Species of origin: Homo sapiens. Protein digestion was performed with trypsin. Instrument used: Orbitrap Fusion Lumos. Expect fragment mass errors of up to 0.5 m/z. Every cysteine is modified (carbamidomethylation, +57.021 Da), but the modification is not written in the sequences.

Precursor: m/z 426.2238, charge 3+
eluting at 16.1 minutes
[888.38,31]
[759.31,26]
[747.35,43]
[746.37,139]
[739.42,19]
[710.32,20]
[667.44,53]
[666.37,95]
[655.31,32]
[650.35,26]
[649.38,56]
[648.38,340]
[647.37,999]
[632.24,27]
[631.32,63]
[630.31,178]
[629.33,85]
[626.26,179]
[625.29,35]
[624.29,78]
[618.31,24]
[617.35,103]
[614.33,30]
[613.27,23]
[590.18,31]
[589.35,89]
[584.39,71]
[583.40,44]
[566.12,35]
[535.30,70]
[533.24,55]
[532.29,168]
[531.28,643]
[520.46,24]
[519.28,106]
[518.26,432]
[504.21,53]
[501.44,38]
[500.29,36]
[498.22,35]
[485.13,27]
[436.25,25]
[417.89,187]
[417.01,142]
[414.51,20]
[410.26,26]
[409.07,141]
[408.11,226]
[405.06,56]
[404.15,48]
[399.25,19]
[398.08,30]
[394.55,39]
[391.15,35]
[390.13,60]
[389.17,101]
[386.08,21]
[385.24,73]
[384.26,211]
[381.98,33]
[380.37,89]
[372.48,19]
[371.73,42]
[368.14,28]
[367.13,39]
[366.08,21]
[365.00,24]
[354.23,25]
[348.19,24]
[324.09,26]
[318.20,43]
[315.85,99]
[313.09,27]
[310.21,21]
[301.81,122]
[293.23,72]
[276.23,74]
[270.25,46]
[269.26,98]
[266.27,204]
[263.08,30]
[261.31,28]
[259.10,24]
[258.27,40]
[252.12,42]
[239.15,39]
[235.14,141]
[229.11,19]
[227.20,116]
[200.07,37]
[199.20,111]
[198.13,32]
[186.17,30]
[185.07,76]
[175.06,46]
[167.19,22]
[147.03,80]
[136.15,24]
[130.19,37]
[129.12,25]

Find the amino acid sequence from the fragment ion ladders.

At charge 3+, a precursor m/z of 426.2238 gives a neutral mass of 1275.650 Da.

The y series goes from the C-terminus, and its starting value is water plus a proton (19.018):
y1 147.03: +128.01 = K/Q
y2 276.23: +129.20 = E
y3 389.17: +112.94 = L/I
y4 518.26: +129.09 = E
y5 647.37: +129.11 = E
y6 746.37: +99.00 = V
Interval from the last y ion to the full peptide (MH+): 530.29 = a gap that this step does not resolve

b ions in order from the N-terminus, measured from a proton (1.007):
b ion 384.26: +383.25 = a gap that this step does not resolve
b ion 531.28: +147.02 = possibly F, or M(+15.99)
b ion 630.31: +99.03 = V
b ion 759.31: +129.00 = E
b ion 888.38: +129.07 = E
What remains between the final b ion and the whole peptide (MH+, less water)? 370.27 = a gap that this step does not resolve

From these steps alone: [383.25 Da][147.02 Da]VEELE(K/Q). L stands for leucine or isoleucine, which have the same mass.

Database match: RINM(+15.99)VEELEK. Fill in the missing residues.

383.25 = RIN (calculated 383.228)
147.02 = M(+15.99) (calculated 147.035)
Total: 1275.649 Da calculated, 1275.650 Da from the precursor.

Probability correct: 0.99
Fragment matches:
m/z 147.03: y1
m/z 252.12: b2-H2O
m/z 266.27: b4++
m/z 276.23: y2
m/z 315.85: b5++
m/z 380.37: b6++
m/z 384.26: b3
m/z 385.24: b3 isotope
m/z 389.17: y3
m/z 500.29: y4-H2O
m/z 504.21: y8++
m/z 518.26: y4
m/z 519.28: y4 isotope
m/z 531.28: b4
m/z 532.29: b4 isotope
m/z 629.33: y5-H2O
m/z 630.31: b5
m/z 631.32: b5 isotope
m/z 647.37: y5
m/z 648.38: y5 isotope
m/z 746.37: y6
m/z 747.35: y6 isotope
m/z 759.31: b6
m/z 888.38: b7